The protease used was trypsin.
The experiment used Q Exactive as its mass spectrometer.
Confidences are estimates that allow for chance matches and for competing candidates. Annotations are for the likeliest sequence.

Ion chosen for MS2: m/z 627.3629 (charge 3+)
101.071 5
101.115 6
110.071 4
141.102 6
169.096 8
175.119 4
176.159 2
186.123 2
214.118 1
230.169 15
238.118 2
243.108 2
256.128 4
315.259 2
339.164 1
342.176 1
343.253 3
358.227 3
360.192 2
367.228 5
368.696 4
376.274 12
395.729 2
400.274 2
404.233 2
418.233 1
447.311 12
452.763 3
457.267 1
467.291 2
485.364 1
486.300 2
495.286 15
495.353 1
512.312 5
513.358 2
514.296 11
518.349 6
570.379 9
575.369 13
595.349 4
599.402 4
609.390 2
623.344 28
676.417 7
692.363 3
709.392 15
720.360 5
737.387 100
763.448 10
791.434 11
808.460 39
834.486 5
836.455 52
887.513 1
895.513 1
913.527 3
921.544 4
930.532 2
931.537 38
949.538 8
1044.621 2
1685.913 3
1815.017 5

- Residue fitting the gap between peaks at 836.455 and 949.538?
  Gap: 113.083 | Match: leucine or isoleucine (L/I) | Residue mass: 113.084

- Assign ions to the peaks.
  - y1, 376.274
- y2, 447.311
- y3, 518.349
- y4, 575.369
- y5, 676.417
- y6, 763.448
- y7, 834.486
- y8, 931.537
- y9, 1044.621
- b2, 358.227
- b3, 495.286
- b4, 623.344
- b5, 737.387
- b6, 836.455
- b7, 949.538
- y8-H2O, 913.527
- y8-H2O 2+, 457.267
- y9-NH3 2+, 514.296
- b5-NH3, 720.360
- b5-H2O 2+, 360.192
- a3, 467.291
- a4, 595.349
- a5, 709.392
- a6, 808.460
- a7, 921.544
- int. PA-CO, 141.102
- int. PA, 169.096
- int. NV-CO, 186.123
- int. NV, 214.118
- int. PAS-H2O, 238.118
- int. QN, 243.108
- int. PAS, 256.128
- int. QNV, 342.176
- imm Q, 101.071
- imm H, 110.071
- intact tag, 230.169

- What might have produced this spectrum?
  (tmt)-GAHQNVIPASTGAAK(tmt)
Probability correct: 99%

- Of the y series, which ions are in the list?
  y1, y2, y3, y4, y5, y6, y7, y8 and y9.